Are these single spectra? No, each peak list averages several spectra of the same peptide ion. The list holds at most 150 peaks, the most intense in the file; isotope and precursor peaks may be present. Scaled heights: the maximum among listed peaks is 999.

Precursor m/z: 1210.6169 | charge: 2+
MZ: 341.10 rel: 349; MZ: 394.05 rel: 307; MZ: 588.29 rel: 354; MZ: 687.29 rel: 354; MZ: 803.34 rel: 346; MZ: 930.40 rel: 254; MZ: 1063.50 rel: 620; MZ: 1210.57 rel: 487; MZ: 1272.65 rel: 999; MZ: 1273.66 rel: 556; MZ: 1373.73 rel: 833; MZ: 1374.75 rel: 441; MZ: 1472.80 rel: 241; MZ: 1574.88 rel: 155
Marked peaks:
y5	588.29
y6 +V	687.29
y11	1272.65
y12 +T	1373.73
y13 +V	1472.80
b9-H2O	930.40
y11 isotope	1273.66
y12 isotope	1374.75
Peptide: M(+15.99)VEGATLETVTPIPYDVVNDLK
Match confidence: toss-up

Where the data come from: Sample species: Zea mays. Fragmentation was done with HCD. Low-resolution MS/MS; allow 0.5 m/z on fragment masses.